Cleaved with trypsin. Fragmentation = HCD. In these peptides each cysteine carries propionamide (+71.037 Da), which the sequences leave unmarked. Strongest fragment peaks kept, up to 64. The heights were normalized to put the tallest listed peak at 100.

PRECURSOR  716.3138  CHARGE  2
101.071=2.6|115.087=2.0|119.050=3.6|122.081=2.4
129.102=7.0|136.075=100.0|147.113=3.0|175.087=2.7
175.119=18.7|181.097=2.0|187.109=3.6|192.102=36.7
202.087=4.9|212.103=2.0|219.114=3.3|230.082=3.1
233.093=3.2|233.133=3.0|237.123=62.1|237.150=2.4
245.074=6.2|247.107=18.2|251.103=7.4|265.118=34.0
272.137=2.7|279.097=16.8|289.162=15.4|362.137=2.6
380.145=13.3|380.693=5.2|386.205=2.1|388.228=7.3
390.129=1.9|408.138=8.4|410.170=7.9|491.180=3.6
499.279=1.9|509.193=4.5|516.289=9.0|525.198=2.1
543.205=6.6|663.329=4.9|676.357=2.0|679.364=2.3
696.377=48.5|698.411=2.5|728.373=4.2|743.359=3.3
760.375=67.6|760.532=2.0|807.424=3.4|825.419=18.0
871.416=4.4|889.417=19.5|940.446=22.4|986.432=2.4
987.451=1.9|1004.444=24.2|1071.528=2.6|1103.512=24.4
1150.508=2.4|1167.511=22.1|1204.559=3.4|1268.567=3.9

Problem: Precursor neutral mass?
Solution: The expression (m/z − 1.00728) × 2 evaluates to 1430.613 Da.

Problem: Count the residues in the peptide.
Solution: It has 11 residues.

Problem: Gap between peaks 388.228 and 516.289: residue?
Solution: For a gap of 128.061, the match is glutamine (Q), with residue mass 128.059.

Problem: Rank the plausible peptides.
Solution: YTYDEPM[+15.9949]QVNR
Posterior probability: 99%

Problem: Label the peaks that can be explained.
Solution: 175.119: y1+ | 289.162: y2+ | 388.228: y3+ | 516.289: y4+ | 663.329: y5+ | 760.375: y6+ | 380.693: y6++ | 889.417: y7+ | 1004.444: y8+ | 1167.511: y9+ | 1268.567: y10+ | 265.118: b2+ | 543.205: b4+ | 272.137: y2-NH3+ | 696.377: y6-CH4SO+ | 825.419: y7-CH4SO+ | 871.416: y7-H2O+ | 940.446: y8-CH4SO+ | 986.432: y8-H2O+ | 1103.512: y9-CH4SO+ | 1204.559: y10-CH4SO+ | 247.107: b2-H2O+ | 410.170: b3-H2O+ | 525.198: b4-H2O+ | 237.123: a2+ | 251.103: int YD-CO | 279.097: int YD | 362.137: int TYD-H2O | 380.145: int TYD | 390.129: int YDE-H2O | 408.138: int YDE | 101.071: imm Q | 136.075: imm Y

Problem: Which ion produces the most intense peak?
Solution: The peak at m/z 136.075 is assigned to imm Y, which represents the immonium ion of tyrosine.

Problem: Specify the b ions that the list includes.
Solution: b2 and b4.

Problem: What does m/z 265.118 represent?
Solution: That's b2+ at m/z 265.118, in other words the first 2 residues (YT), charge 1+.